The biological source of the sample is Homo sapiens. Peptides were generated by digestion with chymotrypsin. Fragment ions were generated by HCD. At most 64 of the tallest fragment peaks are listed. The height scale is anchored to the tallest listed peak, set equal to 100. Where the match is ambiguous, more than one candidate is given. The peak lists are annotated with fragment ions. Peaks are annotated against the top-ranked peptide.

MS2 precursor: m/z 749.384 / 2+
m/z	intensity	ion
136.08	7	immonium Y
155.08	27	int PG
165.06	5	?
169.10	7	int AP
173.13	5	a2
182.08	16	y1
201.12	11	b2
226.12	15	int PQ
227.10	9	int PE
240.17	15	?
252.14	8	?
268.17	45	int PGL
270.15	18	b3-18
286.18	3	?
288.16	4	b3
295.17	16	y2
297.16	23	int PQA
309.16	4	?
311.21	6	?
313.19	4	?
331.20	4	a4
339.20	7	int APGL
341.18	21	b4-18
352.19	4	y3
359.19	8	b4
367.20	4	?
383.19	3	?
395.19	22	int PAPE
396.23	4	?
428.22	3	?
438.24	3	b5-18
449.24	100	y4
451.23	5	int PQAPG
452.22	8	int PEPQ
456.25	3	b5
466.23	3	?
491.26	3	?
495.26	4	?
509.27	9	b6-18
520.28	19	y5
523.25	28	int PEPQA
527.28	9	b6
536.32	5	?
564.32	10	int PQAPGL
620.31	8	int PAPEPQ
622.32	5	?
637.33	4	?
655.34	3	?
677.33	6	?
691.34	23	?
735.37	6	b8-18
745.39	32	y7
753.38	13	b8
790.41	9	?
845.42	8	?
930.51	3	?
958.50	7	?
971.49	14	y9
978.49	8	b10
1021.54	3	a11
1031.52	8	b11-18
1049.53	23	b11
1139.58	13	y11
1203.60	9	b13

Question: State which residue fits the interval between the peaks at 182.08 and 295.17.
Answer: A residue mass of 113.08, that of leucine or isoleucine (L/I), matches the observed gap of 113.09.

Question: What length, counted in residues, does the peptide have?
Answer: The peptide is 15 residues long.

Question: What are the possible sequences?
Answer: VTSAPAPEPQAPGLY
Posterior probability: 99%

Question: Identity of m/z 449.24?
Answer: m/z 449.24 is identified as y4, representing the last 4 residues (PGLY), charge 1+.

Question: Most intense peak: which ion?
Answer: m/z 449.24, ion y4, the last 4 residues (PGLY), charge 1+.

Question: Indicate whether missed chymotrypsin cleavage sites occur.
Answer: 1 found, after L14.

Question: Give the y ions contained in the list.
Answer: y1, y2, y3, y4, y5, y7, y9 and y11.